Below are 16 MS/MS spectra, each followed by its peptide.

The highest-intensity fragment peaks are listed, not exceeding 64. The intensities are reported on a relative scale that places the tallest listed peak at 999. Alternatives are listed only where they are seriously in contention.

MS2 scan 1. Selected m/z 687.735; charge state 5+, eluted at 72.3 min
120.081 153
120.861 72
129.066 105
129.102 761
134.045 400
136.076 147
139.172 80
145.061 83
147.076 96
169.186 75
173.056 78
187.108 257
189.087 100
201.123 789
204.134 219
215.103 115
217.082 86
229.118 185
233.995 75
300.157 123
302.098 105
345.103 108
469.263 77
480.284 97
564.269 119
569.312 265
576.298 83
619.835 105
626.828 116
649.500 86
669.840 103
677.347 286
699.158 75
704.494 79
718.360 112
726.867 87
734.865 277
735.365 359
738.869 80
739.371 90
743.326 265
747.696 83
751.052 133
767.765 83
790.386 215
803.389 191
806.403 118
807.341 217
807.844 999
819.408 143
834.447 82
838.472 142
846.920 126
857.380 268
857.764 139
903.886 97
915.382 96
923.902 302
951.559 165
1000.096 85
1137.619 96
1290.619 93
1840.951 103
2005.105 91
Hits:
- DIANSKTSKYC(cam)LISQEQDTDGELETKLYKG [90%]
Annotation:
- imm. Y, 136.076
- y2-17, 187.108
- a2, 201.123
- y2, 204.134
- b2, 229.118
- b3, 300.157
- int. DGE, 302.098
- y4, 480.284
- y10^2+, 569.312
- y11^2+, 626.828
- y12^2+, 677.347
- y13^2+, 734.865
- y13^2+ isotope, 735.365
- b13-17^2+, 739.371
- y14-17^2+, 790.386
- y7, 838.472
- b15-17^2+, 846.920
- y8, 951.559
- y10, 1137.619

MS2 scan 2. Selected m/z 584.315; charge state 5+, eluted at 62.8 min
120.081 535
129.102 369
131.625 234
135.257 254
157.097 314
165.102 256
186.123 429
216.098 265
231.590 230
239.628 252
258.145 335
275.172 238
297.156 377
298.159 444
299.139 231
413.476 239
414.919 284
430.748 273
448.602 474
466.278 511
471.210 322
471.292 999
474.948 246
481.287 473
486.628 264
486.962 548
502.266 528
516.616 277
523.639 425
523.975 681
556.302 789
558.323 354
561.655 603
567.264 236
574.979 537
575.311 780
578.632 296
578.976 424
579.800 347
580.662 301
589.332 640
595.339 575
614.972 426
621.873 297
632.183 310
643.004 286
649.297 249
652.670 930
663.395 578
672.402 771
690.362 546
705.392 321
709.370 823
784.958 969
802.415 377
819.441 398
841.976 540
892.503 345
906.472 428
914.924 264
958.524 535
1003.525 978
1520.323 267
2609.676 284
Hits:
- DRKVAKRQLFTPQNTMPSNFSPVQK [99%]
Annotation:
- imm. F, 120.081
- y1-18, 129.102
- int. NT, 216.098
- y2-17, 258.145
- y2, 275.172
- b10^3+, 414.919
- b11^3+, 448.602
- y4, 471.292
- b4-18, 481.287
- y9^2+, 502.266
- b13^3+, 523.639
- b13^3+ isotope, 523.975
- y5, 558.323
- b14^3+, 561.655
- b15^3+, 595.339
- b10^2+, 621.873
- b11-18^2+, 663.395
- b11^2+, 672.402
- y6, 705.392
- b13^2+, 784.958
- y7-17, 802.415
- y7, 819.441
- b14^2+, 841.976
- b15^2+, 892.503
- y8, 906.472
- y9, 1003.525

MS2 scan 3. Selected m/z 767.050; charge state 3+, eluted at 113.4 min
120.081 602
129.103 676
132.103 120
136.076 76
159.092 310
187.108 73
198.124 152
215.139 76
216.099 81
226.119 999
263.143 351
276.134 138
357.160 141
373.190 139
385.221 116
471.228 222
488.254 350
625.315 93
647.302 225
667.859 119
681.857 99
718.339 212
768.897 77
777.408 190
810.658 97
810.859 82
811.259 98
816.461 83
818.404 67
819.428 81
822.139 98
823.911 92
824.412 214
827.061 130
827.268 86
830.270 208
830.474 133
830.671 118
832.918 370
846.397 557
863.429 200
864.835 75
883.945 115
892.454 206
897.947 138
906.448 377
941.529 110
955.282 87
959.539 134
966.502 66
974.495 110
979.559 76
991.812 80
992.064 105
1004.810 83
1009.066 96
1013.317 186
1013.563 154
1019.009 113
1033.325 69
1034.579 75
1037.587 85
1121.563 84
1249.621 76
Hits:
- DLRMMAQKFQISSQFPQML [99%]
Annotation:
- imm. F, 120.081
- y1, 132.103
- int. PQ-28, 198.124
- int. SQ, 216.099
- int. PQ, 226.119
- y2, 263.143
- int. FQ, 276.134
- int. PQM, 357.160
- y3-18, 373.190
- b3, 385.221
- y4-17, 471.228
- y4, 488.254
- b10^2+, 625.315
- b5, 647.302
- b11^2+, 681.857
- b6, 718.339
- a7, 818.404
- b14-18^2+, 823.911
- b14-17^2+, 824.412
- b14^2+, 832.918
- b7, 846.397
- y15^2+, 892.454
- b15-17^2+, 897.947
- b15^2+, 906.448
- b8, 974.495
- b17^2+, 1019.009
- b9, 1121.563
- b10, 1249.621

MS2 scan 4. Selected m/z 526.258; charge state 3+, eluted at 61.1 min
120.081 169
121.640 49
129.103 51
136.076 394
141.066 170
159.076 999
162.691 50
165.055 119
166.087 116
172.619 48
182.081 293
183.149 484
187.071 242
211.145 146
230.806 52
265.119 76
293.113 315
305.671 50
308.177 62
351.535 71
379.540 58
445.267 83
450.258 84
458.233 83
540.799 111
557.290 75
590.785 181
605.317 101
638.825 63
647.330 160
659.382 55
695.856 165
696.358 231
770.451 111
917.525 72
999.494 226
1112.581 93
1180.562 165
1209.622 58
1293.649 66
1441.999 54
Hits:
- DAPLSTRSKFYEY [90%]
Annotation:
- imm. F, 120.081
- imm. Y, 136.076
- a2, 159.076
- y1, 182.081
- int. PL-28, 183.149
- b2, 187.071
- int. PL, 211.145
- y2-18, 293.113
- y9^2+, 590.785
- y10^2+, 647.330
- y11^2+, 695.856
- y11^2+ isotope, 696.358
- y9, 1180.562
- y10, 1293.649

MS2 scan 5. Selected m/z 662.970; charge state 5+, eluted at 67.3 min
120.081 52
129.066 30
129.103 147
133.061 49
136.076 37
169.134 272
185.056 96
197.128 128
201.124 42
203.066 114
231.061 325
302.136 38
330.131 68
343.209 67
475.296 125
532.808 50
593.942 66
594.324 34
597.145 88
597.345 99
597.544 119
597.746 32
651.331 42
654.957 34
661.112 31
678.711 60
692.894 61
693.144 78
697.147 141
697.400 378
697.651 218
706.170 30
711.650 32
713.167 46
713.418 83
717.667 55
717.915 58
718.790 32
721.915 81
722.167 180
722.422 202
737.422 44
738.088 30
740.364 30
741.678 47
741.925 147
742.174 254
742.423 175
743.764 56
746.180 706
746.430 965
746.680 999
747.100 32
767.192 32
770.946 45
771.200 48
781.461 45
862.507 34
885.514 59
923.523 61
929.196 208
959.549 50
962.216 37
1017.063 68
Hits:
- DDVPVSGGNKLTVQVRPKAAVDDVKKKVSFN [90%]
Annotation:
- imm. F, 120.081
- y1, 133.061
- a2, 203.066
- b2, 231.061
- a3, 302.136
- b3, 330.131
- y8^2+, 475.296
- y9^2+, 532.808
- y5, 594.324
- y28^5+, 597.145
- y28^5+ isotope, 597.345
- y28^5+ 2nd isotope, 597.544
- y28^5+ 3rd isotope, 597.746
- y6, 722.422
- y20^3+, 743.764
- y21^3+, 781.461
- y26^3+, 929.196
- y27^3+, 962.216
- b20^2+, 1017.063

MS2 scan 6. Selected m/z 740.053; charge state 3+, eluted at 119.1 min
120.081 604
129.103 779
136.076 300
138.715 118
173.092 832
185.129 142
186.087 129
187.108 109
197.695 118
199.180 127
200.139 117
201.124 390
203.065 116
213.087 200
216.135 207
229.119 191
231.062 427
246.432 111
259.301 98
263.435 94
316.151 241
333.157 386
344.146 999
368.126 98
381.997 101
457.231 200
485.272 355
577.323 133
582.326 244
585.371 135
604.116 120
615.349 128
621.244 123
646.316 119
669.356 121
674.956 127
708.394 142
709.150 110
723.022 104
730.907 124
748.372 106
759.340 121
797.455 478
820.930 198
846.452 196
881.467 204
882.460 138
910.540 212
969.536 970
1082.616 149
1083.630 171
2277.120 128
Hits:
- DDLLAEFGQFLPDAKAVSKPG [90%]
Annotation:
- imm. F, 120.081
- y2, 173.092
- int. LA, 185.129
- int. GQ, 186.087
- int. VS, 187.108
- int. AK, 200.139
- int. DL-28, 201.124
- a2, 203.065
- int. PD, 213.087
- int. SK, 216.135
- int. DL, 229.119
- b2, 231.062
- a3, 316.151
- int. FGQ, 333.157
- b3, 344.146
- b4, 457.231
- y10^2+, 485.272
- int. PDAKAV, 582.326
- y12^2+, 615.349
- y17^2+, 881.467
- y10, 969.536
- y11, 1082.616

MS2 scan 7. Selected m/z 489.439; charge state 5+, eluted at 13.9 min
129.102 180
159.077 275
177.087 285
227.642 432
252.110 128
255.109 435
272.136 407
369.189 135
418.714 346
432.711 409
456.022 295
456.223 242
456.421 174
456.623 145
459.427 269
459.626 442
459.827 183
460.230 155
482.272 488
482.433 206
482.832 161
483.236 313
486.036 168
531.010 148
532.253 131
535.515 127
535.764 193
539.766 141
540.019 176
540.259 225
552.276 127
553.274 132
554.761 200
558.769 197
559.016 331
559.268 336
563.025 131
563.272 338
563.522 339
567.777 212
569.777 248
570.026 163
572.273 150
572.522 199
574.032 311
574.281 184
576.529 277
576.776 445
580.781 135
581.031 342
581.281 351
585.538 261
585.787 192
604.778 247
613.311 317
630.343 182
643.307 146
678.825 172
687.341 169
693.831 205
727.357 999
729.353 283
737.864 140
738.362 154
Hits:
- DRPLMNHTGGEQNHKHKTGQAS [90%]
Annotation:
- y2-18, 159.077
- y2, 177.087
- b2-17, 255.109
- b2, 272.136
- b3, 369.189
- b7^2+, 432.711
- b4, 482.272
- b8^2+, 483.236
- precursor-17^5+, 486.036
- b10^2+, 540.259
- y6-17, 574.281
- b11^2+, 604.778
- b5, 613.311
- b6, 727.357

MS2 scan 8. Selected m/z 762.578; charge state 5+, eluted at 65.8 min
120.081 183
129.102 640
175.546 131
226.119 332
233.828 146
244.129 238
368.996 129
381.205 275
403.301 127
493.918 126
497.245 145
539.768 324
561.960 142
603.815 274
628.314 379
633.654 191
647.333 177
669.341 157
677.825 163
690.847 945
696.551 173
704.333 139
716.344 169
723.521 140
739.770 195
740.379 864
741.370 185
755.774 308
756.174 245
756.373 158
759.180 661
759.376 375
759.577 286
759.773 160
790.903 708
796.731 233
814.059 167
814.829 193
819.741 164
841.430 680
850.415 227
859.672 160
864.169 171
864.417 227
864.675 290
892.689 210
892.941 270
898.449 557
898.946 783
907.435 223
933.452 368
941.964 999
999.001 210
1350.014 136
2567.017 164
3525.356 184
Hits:
- DKIETEHIEKEAFENLSNTTVSSKSTEGRNATSR [90%]
Annotation:
- imm. F, 120.081
- b2-18, 226.119
- b2, 244.129
- y7^2+, 381.205
- y14^3+, 493.918
- y10^2+, 539.768
- y11^2+, 603.815
- y18^3+, 628.314
- y12^2+, 647.333
- y13^2+, 690.847
- b6, 716.344
- y14^2+, 740.379
- precursor-17^5+, 759.180
- precursor-17^5+ isotope, 759.376
- precursor-17^5+ 2nd isotope, 759.577
- precursor-17^5+ 3rd isotope, 759.773
- y15^2+, 790.903
- y23^3+, 819.741
- y16^2+, 841.430
- b14^2+, 850.415
- y17^2+, 898.449
- y17^2+ isotope, 898.946
- b15^2+, 907.435
- y18-17^2+, 933.452
- y18^2+, 941.964

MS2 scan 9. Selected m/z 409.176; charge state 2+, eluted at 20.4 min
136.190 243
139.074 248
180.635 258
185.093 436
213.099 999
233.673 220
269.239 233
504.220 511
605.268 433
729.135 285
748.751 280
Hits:
- DPTGAYHG [90%]
Annotation:
- a2, 185.093
- y2, 213.099
- y5, 504.220
- b6, 605.268

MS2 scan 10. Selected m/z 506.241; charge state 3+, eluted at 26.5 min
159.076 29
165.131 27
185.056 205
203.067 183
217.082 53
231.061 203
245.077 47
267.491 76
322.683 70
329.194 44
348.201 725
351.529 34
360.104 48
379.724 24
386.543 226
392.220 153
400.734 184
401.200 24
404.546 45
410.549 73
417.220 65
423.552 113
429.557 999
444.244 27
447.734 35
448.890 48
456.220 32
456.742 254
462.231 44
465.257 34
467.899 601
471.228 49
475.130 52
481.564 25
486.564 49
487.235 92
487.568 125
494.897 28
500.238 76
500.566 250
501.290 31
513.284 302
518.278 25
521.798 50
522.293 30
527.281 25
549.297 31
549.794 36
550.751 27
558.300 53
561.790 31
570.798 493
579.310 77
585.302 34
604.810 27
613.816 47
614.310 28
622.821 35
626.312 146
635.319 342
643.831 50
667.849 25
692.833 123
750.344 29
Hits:
- DDEDLERARNARG [99%]
Annotation:
- a2, 203.067
- int. DE-28, 217.082
- b2, 231.061
- int. DE, 245.077
- y6^2+, 322.683
- b3, 360.104
- y10^3+, 386.543
- y7-17^2+, 392.220
- y7^2+, 400.734
- y4, 417.220
- y11^3+, 429.557
- y8-17^2+, 456.742
- y8^2+, 465.257
- y12^3+, 467.899
- b4, 475.130
- precursor-18^3+, 500.238
- precursor-17^3+, 500.566
- y9-17^2+, 513.284
- y9^2+, 521.798
- b9^2+, 550.751
- y10-17^2+, 570.798
- y10^2+, 579.310
- y11-17^2+, 635.319
- y11^2+, 643.831
- y12-17^2+, 692.833

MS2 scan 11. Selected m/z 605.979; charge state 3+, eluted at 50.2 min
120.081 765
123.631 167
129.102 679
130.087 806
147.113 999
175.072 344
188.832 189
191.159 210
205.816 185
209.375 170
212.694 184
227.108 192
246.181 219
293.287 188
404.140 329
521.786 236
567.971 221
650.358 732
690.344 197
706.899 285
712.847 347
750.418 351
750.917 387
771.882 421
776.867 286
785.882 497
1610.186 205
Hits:
- DSNSLKETARGTYFVK [90%]
Annotation:
- imm. F, 120.081
- y1-18, 129.102
- y1-17, 130.087
- y1, 147.113
- a2, 175.072
- y2, 246.181
- b4, 404.140
- y9^2+, 521.786
- y11^2+, 650.358
- y12^2+, 706.899
- y13^2+, 750.418
- y13^2+ isotope, 750.917
- b14-18^2+, 776.867
- b14^2+, 785.882

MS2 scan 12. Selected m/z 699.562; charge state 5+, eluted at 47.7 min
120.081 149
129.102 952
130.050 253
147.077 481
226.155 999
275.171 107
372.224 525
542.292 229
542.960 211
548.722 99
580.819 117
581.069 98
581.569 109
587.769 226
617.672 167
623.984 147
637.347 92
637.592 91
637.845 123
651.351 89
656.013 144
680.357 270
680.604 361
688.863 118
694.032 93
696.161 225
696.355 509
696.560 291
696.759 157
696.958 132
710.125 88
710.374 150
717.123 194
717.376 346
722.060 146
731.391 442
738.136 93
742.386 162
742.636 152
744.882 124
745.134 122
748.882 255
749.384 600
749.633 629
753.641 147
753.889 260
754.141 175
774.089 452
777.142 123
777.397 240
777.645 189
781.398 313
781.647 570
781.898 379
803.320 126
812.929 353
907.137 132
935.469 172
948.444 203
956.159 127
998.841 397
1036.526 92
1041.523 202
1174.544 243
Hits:
- DEWRPAERVTQKKPKDNLKPEGDFEQPKQ [90%]
Annotation:
- imm. F, 120.081
- y1-17, 130.050
- y1, 147.077
- y2, 275.171
- y3, 372.224
- b13^3+, 542.292
- y10^2+, 587.769
- y16^3+, 623.984
- precursor-17^5+, 696.161
- b18^3+, 731.391
- b12^2+, 748.882
- b19^3+, 774.089
- b13^2+, 812.929
- y16^2+, 935.469
- y8, 948.444
- b25^3+, 998.841
- b26^3+, 1041.523
- y10, 1174.544

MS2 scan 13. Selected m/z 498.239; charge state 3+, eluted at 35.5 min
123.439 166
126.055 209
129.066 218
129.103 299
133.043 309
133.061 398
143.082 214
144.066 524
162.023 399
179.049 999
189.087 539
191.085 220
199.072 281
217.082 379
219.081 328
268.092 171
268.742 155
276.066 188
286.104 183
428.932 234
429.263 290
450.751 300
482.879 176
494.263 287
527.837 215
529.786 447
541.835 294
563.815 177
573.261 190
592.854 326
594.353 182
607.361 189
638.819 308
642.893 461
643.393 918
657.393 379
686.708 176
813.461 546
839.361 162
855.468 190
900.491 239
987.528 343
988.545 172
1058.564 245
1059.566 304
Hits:
- DTSMASSPDRIKAGG [90%]
Annotation:
- y2, 133.061
- a2, 189.087
- b2-18, 199.072
- b2, 217.082
- b3-18, 286.104
- y9^2+, 450.751
- y10^2+, 494.263
- y11^2+, 529.786
- y13^2+, 638.819
- y8, 813.461
- y9, 900.491
- y10, 987.528
- y11, 1058.564
- y11 isotope, 1059.566

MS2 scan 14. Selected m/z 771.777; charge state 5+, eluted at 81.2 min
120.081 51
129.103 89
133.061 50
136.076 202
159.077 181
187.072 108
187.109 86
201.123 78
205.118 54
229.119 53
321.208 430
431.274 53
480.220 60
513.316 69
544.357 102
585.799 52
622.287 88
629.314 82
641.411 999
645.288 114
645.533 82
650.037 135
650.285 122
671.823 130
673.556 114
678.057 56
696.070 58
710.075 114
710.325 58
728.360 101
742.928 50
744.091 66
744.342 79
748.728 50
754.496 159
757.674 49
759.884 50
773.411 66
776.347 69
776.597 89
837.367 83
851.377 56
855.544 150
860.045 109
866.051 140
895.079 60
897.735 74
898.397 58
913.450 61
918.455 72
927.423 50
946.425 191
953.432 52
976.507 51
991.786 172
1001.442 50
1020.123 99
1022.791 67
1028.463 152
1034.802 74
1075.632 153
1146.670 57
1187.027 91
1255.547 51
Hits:
- DANDMFRKNEEVYGVHSTYDHSLAGYTLPLQRK [90%]
Annotation:
- imm. F, 120.081
- y1-18, 129.103
- imm. Y, 136.076
- a2, 159.077
- b2, 187.072
- int. SL, 201.123
- int. EV, 229.119
- y5^2+, 321.208
- y3, 431.274
- y4, 544.357
- y5, 641.411
- y6, 754.496
- y7, 855.544
- b22^3+, 866.051
- b24^3+, 927.423
- b25^3+, 946.425
- b16^2+, 953.432
- y9, 1075.632
- y10, 1146.670

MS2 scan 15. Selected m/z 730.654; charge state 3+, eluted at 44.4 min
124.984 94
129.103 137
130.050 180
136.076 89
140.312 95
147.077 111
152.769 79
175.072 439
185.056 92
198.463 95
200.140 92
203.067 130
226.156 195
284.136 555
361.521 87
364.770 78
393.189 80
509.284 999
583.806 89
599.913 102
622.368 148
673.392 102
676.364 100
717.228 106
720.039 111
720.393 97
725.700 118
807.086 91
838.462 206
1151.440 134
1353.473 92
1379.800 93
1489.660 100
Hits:
- DSSGAFHGYSNDDTNLPKHQ [90%]
Annotation:
- y1-17, 130.050
- imm. Y, 136.076
- y1, 147.077
- a2, 175.072
- b2-18, 185.056
- b2, 203.067
- int. PK, 226.156
- y2, 284.136
- y4, 509.284
- y5, 622.368

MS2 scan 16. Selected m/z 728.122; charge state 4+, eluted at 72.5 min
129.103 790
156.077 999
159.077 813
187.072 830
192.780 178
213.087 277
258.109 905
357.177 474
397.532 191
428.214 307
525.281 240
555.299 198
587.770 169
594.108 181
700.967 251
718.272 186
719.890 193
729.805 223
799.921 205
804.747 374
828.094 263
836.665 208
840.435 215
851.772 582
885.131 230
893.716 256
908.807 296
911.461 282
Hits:
- DAAVAAQEKASDAKDAIQSKASEVGQAIH [90%]
Annotation:
- y1, 156.077
- a2, 159.077
- b2, 187.072
- b3, 258.109
- b4, 357.177
- b5, 428.214
- y5, 525.281
- y14^2+, 719.890
- y24^3+, 828.094
- y8, 840.435
- y25^3+, 851.772
- y9, 911.461

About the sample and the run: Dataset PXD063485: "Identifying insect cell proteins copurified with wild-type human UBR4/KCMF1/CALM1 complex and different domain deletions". Source species: Trichoplusia ni. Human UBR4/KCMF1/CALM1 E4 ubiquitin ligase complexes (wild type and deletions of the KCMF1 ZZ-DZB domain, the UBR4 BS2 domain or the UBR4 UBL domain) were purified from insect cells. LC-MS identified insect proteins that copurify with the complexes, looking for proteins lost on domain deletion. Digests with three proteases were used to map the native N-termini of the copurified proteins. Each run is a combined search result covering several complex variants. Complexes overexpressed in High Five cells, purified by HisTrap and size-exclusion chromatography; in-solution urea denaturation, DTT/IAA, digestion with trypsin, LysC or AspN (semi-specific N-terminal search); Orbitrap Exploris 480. Recorded for this sample: strain: High Five cells; material: purified recombinant human UBR4/KCMF1/CALM1 complex with copurified insect proteins; extract: HisTrap affinity and size-exclusion purification. The peptides come from proteins digested with Asp-N. Fragmentation by HCD; spectra measured on Orbitrap Exploris 480.